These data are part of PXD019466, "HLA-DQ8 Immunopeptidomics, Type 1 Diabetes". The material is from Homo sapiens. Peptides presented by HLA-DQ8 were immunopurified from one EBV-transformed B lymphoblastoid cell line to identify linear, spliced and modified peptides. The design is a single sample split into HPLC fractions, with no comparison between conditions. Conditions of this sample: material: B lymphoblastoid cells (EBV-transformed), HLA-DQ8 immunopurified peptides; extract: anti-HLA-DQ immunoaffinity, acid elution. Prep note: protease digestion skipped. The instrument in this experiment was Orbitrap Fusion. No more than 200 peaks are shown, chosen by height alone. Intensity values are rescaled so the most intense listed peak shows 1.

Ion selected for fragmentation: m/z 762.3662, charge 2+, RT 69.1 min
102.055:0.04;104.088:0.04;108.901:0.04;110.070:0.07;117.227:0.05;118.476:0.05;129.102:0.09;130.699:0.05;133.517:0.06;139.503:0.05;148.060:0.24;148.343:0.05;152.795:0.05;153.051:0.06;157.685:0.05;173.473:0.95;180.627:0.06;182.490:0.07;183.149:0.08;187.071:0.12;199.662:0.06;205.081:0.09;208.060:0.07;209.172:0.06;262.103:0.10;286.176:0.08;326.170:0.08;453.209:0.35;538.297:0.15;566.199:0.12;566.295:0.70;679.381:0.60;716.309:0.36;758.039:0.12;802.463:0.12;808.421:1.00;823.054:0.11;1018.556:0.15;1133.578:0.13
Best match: SDLHLIEPLDEGGE - secure, 99%
Molecular formula: C65H102N16O26 | Precursor mass error: +1.8 ppm | Bonds covered: 9 of 13 | Protein's organism: Homo sapiens | Order taken from the database: S1-H4, P8-L9
Fragment assignments: 102.055 imm E, 110.070 imm H, 148.060 y1, 187.071 y2-H2O, 205.081 y2, 262.103 y3, 326.170 int PLD, 453.209 b4, 538.297 a5, 566.295 b5, 679.381 b6, 716.309 y7, 808.421 b7, 1018.556 b9, 1133.578 b10